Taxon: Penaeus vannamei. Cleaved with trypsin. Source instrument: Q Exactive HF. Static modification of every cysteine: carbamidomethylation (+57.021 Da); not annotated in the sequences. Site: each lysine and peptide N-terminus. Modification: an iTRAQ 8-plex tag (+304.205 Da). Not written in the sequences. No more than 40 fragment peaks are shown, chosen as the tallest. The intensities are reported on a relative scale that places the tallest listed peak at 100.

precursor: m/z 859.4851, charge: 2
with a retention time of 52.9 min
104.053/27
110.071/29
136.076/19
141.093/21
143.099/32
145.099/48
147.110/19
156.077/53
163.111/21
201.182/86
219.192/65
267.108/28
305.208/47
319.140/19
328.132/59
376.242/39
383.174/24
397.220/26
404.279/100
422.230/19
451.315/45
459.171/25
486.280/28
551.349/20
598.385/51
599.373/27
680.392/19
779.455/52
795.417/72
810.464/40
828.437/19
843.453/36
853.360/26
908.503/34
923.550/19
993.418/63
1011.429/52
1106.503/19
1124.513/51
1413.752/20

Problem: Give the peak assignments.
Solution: y1 +K (451.315), y2 +F (598.385), y4 +PN[Deamidated] (810.464), y5 +L (923.550), b1 +V (404.279), b2 +F (551.349), b3 +E (680.392), b4 +D (795.417), b5 +L (908.503), y4-NH3++ (397.220)

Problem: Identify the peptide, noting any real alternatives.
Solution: VFEDLPN[Deamidated]FK
Confidence: 95%